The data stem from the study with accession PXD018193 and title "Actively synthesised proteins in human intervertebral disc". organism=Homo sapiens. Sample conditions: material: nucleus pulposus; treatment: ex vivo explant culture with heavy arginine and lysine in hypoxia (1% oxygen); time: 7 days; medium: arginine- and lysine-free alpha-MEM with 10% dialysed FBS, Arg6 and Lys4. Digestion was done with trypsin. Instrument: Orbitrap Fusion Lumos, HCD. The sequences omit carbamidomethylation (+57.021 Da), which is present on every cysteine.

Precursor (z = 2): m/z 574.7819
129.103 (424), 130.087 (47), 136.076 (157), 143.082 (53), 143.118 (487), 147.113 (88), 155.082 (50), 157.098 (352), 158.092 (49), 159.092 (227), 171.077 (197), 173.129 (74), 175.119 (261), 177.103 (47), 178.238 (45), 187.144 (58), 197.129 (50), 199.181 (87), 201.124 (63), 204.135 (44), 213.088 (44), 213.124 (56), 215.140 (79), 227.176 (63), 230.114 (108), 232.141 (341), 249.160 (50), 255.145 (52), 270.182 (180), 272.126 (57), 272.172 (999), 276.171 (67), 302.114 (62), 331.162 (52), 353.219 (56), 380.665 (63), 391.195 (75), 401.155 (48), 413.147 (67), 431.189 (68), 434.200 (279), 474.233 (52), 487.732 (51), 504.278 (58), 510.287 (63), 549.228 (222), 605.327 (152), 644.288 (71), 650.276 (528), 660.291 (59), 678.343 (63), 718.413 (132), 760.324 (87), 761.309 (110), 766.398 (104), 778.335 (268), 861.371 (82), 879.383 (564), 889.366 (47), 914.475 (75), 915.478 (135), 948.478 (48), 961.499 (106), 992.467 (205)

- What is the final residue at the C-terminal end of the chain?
  R (arginine).

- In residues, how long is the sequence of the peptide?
  Its length is 10 residues.

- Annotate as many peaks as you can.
  y1 (175.119), y2 (232.141), y4 (434.200), y5 (549.228), y6 (650.276), y7 (778.335), y8 (879.383), y9 (992.467), b1 (157.098), b2 (270.182), y1-17 (158.092), y7-18 (760.324), y7-17 (761.309), y7-18(2+) (380.665), y8-18 (861.371), y8-18(2+) (431.189), y9-18(2+) (487.732), b3-18 (353.219), a1 (129.103), int LT-28 (187.144), int LT-18 (197.129), int LT (215.140), int TQ (230.114), int TQT (331.162)

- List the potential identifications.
  [Carbamyl]-LLTQTDSDGR
How sure: 0.85
Competing matches: something else (confidence 0.15)

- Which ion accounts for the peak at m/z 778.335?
  Ion y7 is the peak at m/z 778.335: the last 7 residues (QTDSDGR), charge 1+.

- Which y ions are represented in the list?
  y1, y2, y4, y5, y6, y7, y8 and y9.

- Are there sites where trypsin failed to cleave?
  Missed sites: 0.

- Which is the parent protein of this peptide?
  Cartilage intermediate layer protein 1 (CILP, O75339), residues 252 to 261.